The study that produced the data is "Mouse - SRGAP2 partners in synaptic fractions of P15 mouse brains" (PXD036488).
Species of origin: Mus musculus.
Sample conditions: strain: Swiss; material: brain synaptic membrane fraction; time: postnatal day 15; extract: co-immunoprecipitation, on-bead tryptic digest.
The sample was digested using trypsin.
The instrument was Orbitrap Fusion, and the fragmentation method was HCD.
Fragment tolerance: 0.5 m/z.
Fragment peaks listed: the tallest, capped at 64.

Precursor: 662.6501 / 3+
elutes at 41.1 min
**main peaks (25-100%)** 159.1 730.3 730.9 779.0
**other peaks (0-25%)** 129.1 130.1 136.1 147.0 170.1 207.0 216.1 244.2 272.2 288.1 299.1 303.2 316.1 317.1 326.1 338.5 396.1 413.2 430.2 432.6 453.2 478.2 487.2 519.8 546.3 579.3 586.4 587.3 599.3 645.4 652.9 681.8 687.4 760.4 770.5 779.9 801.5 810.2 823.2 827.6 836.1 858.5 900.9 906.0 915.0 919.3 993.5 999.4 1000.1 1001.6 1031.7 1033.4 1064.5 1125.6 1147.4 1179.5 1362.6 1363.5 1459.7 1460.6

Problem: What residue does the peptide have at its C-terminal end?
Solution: Lysine (K).

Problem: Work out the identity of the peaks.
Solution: 147.0 [y1 +K], 303.2 [y2 +R], 579.3 [y4 +FE], 823.2 [y6 +ED], 1064.5 [y9 +AGL], 1362.6 [y12 +PSN], 681.8 [y12^2], 1459.7 [y13 +P], 730.3 [y13^2], 779.0 [y14^2 +P], 519.8 [y14^3], 836.1 [y15^2 +N], 316.1 [b2 +WE], 430.2 [b3 +N], 129.1 [y1-H2O], 130.1 [y1-NH3], 413.2 [b3-NH3], 1033.4 [b10-NH3], 288.1 [a2], 159.1 [imm. W], 1363.5 [y12 iso1], 1460.6 [y13 iso1]

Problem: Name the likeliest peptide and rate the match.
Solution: WENPPPSNAGLEDFERK, probability 99%